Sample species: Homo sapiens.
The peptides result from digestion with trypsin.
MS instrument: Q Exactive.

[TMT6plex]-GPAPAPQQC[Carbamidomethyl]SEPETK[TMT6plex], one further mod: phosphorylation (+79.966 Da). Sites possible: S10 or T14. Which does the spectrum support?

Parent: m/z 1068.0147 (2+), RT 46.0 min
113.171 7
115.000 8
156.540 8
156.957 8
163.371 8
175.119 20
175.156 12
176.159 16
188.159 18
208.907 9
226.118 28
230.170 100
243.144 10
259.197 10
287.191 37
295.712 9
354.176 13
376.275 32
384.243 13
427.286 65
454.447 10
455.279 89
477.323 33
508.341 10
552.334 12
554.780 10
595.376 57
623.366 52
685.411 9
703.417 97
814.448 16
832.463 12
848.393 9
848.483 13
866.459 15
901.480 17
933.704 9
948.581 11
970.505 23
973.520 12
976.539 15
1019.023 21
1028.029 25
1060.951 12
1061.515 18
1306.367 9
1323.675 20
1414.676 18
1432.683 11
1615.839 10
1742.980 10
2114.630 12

The site is S10, that is, [TMT6plex]-GPAPAPQQC[Carbamidomethyl]S[Phospho]EPETK[TMT6plex]. When tested against y2 at 477.323, y4 at 703.417 and y5 at 832.463, the placement at S10 holds and the placement at T14 does not.

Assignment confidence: firm, 99%
Peak labels: 226.12 (internal PQ), 230.17 (cleaved tag), 259.20 (a1), 287.19 (b1), 354.18 (internal PQQ), 376.28 (y1), 384.24 (b2), 427.29 (a3), 455.28 (b3), 477.32 (y2), 552.33 (b4), 595.38 (a5), 623.37 (b5), 685.41 (y4-18), 703.42 (y4), 814.45 (y5-18), 832.46 (y5), 848.48 (b7), 901.48 (y6-98), 976.54 (b8), 1019.02 (precursor-98^2), 1061.52 (y7-98), 1414.68 (y10-98)